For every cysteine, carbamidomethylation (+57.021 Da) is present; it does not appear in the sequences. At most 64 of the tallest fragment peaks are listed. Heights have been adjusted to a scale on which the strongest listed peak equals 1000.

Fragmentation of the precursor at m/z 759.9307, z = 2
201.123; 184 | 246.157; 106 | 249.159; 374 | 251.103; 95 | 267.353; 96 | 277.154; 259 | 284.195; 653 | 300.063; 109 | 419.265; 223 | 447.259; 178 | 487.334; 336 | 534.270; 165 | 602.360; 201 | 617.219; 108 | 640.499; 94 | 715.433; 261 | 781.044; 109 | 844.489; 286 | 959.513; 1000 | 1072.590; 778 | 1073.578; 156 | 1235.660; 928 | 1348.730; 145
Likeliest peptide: GIIYIDEIDKIAR (99%)
Formula: C69H115N17O21 | Calculated monoisotopic mass: 1517.8453 Da | Explained intensity: 84% | Bonds covered: 9 of 12 | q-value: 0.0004 | Precursor neutral mass: 1517.847 Da
Fragment annotation:
201.123; 184 <n/a> | 246.157; 106 <y2> | 249.159; 374 <int. IY-CO> | 251.103; 95 <n/a> | 267.353; 96 <n/a> | 277.154; 259 <int. IY> | 284.195; 653 <b3> | 300.063; 109 <n/a> | 419.265; 223 <a4> | 447.259; 178 <b4> | 487.334; 336 <y4> | 534.270; 165 <n/a> | 602.360; 201 <y5> | 617.219; 108 <n/a> | 640.499; 94 <n/a> | 715.433; 261 <y6> | 781.044; 109 <n/a> | 844.489; 286 <y7> | 959.513; 1000 <y8> | 1072.590; 778 <y9> | 1073.578; 156 <n/a> | 1235.660; 928 <y10> | 1348.730; 145 <y11>

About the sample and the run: The study's record names Synechococcus sp. and Picosynechococcus sp. PCC 7002. The sample: strain: PCC 7002; material: cells; medium: A+ medium, 37 °C, continuous light; treatment: biotin-phenol 2.5 mM 30 min then H2O2 10 mM 1 min (APEX2 labelling); extract: streptavidin enrichment of biotinylated proteins, on-bead trypsin digest. Proteins were subjected to digestion with trypsin. The experiment used Q Exactive HF-X as its mass spectrometer. Fragment m/z values are singly charged equivalents where a charge could be assigned, and as recorded otherwise.